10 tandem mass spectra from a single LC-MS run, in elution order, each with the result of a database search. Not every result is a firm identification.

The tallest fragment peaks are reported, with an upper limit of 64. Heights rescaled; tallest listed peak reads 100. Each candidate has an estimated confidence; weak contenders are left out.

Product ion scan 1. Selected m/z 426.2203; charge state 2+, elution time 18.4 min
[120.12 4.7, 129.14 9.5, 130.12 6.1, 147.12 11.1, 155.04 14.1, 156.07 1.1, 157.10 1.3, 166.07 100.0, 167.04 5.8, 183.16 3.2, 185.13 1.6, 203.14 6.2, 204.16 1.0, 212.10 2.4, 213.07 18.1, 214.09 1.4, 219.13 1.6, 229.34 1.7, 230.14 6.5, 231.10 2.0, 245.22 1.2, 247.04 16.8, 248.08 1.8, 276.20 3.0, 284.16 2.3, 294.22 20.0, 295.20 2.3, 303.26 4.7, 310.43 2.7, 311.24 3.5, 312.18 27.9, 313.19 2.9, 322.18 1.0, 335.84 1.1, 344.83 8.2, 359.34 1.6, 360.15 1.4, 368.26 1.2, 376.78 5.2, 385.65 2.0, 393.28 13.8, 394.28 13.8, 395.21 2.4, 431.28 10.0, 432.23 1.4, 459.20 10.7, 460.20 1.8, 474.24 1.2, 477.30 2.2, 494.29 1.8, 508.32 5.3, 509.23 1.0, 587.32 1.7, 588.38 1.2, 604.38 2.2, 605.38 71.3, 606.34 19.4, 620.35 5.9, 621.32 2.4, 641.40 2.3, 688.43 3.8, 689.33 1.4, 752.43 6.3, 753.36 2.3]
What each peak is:
y1 147.12
y2 294.22
y3 393.28
y4 508.32
y5 605.38
y5 2+ 303.26
y6 752.43
y6 2+ 376.78
b2 247.04
b4 459.20
y1-H2O 129.14
y2-H2O 276.20
b6-NH3 688.43
imm F 120.12
b4 iso1 460.20
y4 iso1 509.23
y5 iso1 606.34
b6-NH3 iso1 689.33
y6 iso1 753.36
Best hit: VM[+15.9949]PN[+0.9840]VFK [very strong]

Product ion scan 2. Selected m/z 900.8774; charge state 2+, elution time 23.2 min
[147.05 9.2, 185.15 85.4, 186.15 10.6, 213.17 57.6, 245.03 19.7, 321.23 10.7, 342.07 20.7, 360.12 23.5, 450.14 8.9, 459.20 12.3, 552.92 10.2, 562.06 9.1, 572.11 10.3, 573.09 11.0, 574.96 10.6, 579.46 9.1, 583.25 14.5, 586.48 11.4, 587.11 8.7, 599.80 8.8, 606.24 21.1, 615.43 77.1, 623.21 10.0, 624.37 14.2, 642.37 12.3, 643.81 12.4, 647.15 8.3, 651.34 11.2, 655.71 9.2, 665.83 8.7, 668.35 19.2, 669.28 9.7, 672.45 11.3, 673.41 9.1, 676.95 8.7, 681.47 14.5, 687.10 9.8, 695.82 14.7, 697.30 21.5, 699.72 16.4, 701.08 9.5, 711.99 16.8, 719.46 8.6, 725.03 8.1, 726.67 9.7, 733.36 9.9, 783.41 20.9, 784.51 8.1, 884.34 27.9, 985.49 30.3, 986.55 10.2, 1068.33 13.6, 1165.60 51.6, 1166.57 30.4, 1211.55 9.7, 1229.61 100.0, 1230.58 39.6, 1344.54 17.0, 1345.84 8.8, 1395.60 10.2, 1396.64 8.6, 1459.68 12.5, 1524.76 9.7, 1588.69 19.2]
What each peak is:
y1 147.05
y3 321.23
y4 450.14
y5 668.35
y6 783.41
y7 884.34
y8 985.49
y10 1229.61
y10 2+ 615.43
y11 1344.54
y12 1459.68
y13 1588.69
b2 213.17
y10-H2O 1211.55
a2 185.15
b6-H2O or y5-NH3 651.34
y6 iso1 784.51
y8 iso1 986.55
y10 iso1 1230.58
Best hit: LVEDDPM[+15.9949]TTDW[+31.9898]ESSK [strong]

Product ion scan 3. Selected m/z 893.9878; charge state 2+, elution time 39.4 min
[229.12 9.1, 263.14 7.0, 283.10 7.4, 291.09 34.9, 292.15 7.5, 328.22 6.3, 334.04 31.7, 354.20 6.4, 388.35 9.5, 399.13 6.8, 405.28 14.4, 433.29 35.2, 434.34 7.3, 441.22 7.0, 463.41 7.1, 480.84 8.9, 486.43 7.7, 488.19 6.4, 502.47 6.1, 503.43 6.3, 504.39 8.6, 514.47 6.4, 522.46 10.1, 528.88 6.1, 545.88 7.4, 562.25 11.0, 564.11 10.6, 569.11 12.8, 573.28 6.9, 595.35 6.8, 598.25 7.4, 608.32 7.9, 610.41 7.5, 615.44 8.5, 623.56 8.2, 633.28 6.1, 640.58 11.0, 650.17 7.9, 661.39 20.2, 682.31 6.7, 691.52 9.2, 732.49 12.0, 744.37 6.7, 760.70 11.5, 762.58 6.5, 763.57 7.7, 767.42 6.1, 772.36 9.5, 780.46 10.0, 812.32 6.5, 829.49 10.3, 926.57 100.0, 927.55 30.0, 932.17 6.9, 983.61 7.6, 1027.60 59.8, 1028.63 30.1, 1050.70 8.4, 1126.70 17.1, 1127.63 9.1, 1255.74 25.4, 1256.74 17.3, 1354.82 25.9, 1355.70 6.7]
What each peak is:
y4 388.35
y5 502.47
y6 573.28
y9 772.36
y10 829.49
y11 926.57
y12 1027.60
y13 1126.70
y13 2+ 564.11
y14 1255.74
y15 1354.82
b3 334.04
b4 433.29
b6 661.39
a4 405.28
a5 504.39
a7 732.49
b4 iso1 434.34
y11 iso1 927.55
y12 iso1 1028.63
y13 iso1 1127.63
y14 iso1 1256.74
y15 iso1 1355.70
Best hit: GLYVVEVTPGGAAANAGIK [very strong]

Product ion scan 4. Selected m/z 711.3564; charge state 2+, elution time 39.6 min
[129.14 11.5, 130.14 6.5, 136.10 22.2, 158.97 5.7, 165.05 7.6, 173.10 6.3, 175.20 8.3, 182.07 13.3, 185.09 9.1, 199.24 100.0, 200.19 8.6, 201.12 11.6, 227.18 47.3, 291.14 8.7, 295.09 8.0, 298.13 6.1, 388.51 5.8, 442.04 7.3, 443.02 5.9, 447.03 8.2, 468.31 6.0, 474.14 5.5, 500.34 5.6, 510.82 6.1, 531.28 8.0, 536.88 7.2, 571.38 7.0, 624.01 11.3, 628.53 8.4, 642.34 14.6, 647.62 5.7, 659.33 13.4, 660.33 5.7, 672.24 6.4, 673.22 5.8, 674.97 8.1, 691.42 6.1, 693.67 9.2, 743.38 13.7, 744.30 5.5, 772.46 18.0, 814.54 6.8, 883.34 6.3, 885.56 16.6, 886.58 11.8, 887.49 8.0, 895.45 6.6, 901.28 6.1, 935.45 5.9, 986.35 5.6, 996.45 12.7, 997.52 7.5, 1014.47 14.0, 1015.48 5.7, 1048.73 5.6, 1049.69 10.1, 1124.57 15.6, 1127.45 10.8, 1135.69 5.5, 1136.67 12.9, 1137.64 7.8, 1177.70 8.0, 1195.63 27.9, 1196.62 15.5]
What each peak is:
y1 182.07
y2 295.09
y6 691.42
y8 895.45
y11 1124.57
y12 1195.63
b2 227.18
b3 298.13
b12 1127.45
y1-NH3 165.05
a2 199.24
imm Y 136.10
y12 iso1 1196.62
Best hit: LIADGGFGHTASLY [strong]

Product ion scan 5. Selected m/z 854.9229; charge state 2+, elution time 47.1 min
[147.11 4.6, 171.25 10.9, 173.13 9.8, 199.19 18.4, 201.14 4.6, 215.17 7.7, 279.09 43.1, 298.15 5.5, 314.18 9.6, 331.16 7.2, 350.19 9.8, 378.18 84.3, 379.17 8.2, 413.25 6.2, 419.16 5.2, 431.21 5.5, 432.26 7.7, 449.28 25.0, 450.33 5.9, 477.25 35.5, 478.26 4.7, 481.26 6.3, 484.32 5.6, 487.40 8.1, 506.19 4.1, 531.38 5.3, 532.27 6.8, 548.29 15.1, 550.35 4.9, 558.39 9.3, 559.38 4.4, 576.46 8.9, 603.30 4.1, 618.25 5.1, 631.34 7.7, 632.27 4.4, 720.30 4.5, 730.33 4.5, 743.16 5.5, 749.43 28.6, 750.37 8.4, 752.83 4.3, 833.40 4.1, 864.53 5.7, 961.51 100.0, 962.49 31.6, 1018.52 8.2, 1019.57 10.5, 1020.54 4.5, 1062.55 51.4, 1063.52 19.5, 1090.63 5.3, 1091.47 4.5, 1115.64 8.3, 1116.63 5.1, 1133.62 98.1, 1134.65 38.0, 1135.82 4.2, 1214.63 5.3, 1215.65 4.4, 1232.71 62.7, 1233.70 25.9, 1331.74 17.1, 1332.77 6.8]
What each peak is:
y3 331.16
y5 487.40
y6 618.25
y7 749.43
y8 864.53
y9 961.51
y9 2+ 481.26
y10 1062.55
y11 1133.62
y12 1232.71
y13 1331.74
b2 279.09
b3 378.18
b4 477.25
b5 576.46
y2-NH3 215.17
y3-NH3 314.18
y4-NH3 413.25
y11-H2O 1115.64
y12-H2O 1214.63
b7-H2O 730.33
a3 350.19
a4 449.28
a5 548.29
b5-H2O or y11-H2O 2+ 558.39
b3 iso1 379.17
b4 iso1 478.26
y7 iso1 750.37
y9 iso1 962.49
y10 iso1 1063.52
y11 iso1 1134.65
y12 iso1 1233.70
y13 iso1 1332.77
Best hit: YDVVVATPDMMGVVGR [very strong]

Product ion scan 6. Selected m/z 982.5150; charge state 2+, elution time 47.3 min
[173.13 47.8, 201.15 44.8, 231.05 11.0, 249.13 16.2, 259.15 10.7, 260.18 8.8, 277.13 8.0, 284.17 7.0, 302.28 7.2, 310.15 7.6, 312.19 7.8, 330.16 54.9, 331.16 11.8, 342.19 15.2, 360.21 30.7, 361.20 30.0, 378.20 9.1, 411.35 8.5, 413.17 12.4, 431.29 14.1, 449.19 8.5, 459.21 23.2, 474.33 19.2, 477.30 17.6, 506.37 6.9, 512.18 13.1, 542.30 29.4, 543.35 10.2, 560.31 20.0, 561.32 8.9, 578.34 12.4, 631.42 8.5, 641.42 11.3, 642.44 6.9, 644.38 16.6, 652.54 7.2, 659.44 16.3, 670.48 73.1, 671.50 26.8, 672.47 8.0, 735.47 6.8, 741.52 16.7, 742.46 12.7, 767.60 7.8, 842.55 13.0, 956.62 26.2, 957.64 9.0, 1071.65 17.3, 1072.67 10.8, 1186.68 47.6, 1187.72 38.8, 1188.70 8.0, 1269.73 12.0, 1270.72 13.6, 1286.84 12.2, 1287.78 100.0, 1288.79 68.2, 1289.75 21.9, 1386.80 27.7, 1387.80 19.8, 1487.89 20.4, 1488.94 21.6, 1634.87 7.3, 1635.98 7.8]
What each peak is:
y4 474.33
y6 670.48
y7 741.52
y8 842.55
y9 956.62
y10 1071.65
y11 1186.68
y12 1287.78
y12 2+ 644.38
y13 1386.80
y14 1487.89
y15 1634.87
b2 201.15
b3 330.16
b4 477.30
b5 578.34
y6-H2O 652.54
y12-H2O 1269.73
y12-NH3 1270.72
y14-H2O 2+ 735.47
b3-H2O 312.19
b4-H2O 459.21
b5-H2O 560.31
b6-H2O 659.44
a2 173.13
a3 302.28
a4 449.19
b5-H2O iso1 561.32
y6 iso1 671.50
y9 iso1 957.64
y10 iso1 1072.67
y11 iso1 1187.72
y12 iso1 1288.79
y13 iso1 1387.80
y14 iso1 1488.94
y15 iso1 1635.98
Best hit: TVEFTVTN[+0.9840]DNTAPVLTLK [moderate]; else TVEFTVTNDN[+0.9840]TAPVLTLK [very weak]

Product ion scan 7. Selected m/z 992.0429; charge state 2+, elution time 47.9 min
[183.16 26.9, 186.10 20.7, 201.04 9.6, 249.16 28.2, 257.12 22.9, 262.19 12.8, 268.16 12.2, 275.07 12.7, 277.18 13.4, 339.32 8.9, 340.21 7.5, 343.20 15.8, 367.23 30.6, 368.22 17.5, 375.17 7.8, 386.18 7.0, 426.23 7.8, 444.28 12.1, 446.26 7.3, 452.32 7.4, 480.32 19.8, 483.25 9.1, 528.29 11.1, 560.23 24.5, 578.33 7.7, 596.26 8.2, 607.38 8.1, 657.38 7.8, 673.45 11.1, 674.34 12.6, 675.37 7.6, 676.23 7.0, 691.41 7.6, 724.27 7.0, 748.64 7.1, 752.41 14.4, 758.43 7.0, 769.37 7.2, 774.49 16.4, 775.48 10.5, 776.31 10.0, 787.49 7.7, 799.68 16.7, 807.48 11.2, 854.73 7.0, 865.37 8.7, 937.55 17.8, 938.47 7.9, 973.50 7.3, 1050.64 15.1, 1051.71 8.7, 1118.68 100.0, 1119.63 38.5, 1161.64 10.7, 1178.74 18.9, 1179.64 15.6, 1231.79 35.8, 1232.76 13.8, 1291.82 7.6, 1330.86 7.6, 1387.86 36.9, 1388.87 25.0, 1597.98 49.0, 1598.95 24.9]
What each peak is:
y3 343.20
y4 444.28
y5 607.38
y7 807.48
y10 1118.68
y11 1231.79
y12 1330.86
y13 1387.86
y15 1597.98
y15 2+ 799.68
b2 201.04
b4 386.18
b5 483.25
b6 596.26
b8 752.41
y4-H2O 426.23
y16-H2O 2+ 854.73
b2-H2O 183.16
b6-H2O 578.33
y10 iso1 1119.63
y11 iso1 1232.76
y13 iso1 1388.87
y15 iso1 1598.95
Best hit: Q[+0.9840]AGQPIGVIPVDSIYTPVK [very strong]

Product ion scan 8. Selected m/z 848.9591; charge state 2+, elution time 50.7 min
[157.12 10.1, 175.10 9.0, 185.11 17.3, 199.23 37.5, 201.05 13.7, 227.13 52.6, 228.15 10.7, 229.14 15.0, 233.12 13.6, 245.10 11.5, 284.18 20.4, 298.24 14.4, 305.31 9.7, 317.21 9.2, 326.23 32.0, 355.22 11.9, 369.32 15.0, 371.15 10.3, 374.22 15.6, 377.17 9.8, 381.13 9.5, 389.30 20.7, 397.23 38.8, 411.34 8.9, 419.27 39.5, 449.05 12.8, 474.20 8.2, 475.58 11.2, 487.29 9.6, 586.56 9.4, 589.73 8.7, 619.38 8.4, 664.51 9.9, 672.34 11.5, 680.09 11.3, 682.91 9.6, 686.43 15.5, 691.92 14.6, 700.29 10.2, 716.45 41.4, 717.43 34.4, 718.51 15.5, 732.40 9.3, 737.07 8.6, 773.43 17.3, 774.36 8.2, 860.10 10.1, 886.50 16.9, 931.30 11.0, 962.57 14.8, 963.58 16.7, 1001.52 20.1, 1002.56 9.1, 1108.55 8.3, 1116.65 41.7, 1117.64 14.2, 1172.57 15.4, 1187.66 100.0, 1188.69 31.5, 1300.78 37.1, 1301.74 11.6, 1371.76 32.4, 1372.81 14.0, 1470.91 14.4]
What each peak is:
y1 175.10
y3 389.30
y6 672.34
y7 773.43
y8 886.50
y9 1001.52
y10 1116.65
y11 1187.66
y12 1300.78
y13 1371.76
y13 2+ 686.43
y14 1470.91
b2 227.13
b3 326.23
b4 397.23
y1-H2O 157.12
y4-NH3 487.29
a2 199.23
a3 298.24
a4 369.32
y7 iso1 774.36
y9 iso1 1002.56
y10 iso1 1117.64
y11 iso1 1188.69
y12 iso1 1301.74
y13 iso1 1372.81
Best hit: ILVAIADDITD[-18.0106]ADLTR [weak]; else ILVAIADDITDAD[-18.0106]LTR [very weak]

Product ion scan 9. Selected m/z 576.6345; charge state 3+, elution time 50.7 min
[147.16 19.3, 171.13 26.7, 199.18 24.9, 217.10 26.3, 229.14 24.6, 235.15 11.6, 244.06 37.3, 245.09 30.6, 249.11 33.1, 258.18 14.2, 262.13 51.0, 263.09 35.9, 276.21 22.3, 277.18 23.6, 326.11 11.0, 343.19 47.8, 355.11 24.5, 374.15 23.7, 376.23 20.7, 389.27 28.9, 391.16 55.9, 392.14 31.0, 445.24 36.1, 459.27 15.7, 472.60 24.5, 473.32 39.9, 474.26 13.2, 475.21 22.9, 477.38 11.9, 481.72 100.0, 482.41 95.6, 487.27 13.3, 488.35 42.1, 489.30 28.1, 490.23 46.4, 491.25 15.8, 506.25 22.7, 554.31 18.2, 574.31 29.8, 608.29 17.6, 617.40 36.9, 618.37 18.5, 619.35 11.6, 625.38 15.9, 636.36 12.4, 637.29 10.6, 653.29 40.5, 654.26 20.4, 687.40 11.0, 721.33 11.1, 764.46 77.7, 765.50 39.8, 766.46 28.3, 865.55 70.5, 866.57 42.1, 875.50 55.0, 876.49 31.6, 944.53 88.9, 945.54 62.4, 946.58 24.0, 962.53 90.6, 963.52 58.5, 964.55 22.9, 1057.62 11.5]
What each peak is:
y1 147.16
y2 276.21
y3 389.27
y4 488.35
y5 617.40
y6 764.46
y7 865.55
y8 962.53
y8 2+ 481.72
b2 262.13
b3 391.16
b4 490.23
b5 653.29
y2-H2O 258.18
y9-H2O 1057.62
b3-NH3 374.15
b5-NH3 636.36
b4 iso1 491.25
y5 iso1 618.37
b5 iso1 654.26
y6 iso1 765.50
y7 iso1 866.57
y8 iso1 963.52
Best hit: FNEVYLPTFQ[+0.9840]VIEK [very strong]

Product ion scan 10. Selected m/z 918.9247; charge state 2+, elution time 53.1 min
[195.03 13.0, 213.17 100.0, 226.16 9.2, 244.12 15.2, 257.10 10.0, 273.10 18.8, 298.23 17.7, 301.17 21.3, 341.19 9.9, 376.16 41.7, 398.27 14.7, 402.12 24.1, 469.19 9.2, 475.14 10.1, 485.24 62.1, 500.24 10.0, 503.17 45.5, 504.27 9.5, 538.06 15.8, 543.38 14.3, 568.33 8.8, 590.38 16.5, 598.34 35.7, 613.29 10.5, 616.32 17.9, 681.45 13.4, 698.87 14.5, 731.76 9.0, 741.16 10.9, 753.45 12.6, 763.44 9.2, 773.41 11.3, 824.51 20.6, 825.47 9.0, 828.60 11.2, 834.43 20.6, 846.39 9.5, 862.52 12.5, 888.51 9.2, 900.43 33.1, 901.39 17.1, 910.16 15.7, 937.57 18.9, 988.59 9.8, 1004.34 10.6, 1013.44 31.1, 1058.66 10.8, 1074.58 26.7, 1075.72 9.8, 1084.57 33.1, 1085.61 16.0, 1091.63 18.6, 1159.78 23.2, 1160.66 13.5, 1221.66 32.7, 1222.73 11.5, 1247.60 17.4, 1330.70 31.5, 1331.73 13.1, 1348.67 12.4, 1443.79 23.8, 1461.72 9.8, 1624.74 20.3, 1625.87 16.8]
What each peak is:
y2 213.17
y3 376.16
y5 590.38
y6 753.45
y7 824.51
y8 937.57
y8 2+ 469.19
y9 1074.58
y9 2+ 538.06
y10 1221.66
b2 273.10
b3 402.12
b4 503.17
b5 616.32
b6 763.44
b7 900.43
b8 1013.44
b9 1084.57
b10 1247.60
b11 1348.67
b12 1461.72
b13 1624.74
b4-H2O 485.24
b5-H2O 598.34
b11-H2O 1330.70
b12-H2O 1443.79
a4 475.14
parent-H2O 2+ 910.16
b4 iso1 504.27
y7 iso1 825.47
b7 iso1 901.39
y9 iso1 1075.72
b9 iso1 1085.61
y10 iso1 1222.73
b11-H2O iso1 1331.73
b13 iso1 1625.87
Best hit: [+27.9949]-DEETIFHLAYTIYHG [strong]

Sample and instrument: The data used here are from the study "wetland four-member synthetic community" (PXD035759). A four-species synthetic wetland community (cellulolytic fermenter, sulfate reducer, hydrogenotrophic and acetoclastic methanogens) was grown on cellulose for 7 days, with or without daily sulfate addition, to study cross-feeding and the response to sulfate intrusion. Cell pellets lysed in SDS/DTT buffer at 60 °C, TCA/acetone precipitation, filter-aided sample preparation with Trypsin/LysC digestion; 2D-LC-MS/MS, label-free, on an Orbitrap instrument. The sample was digested using trypsin. The spectra come from LTQ Orbitrap Elite, and fragmentation was by HCD. Fragment masses are of low resolution, good to about 0.5 m/z.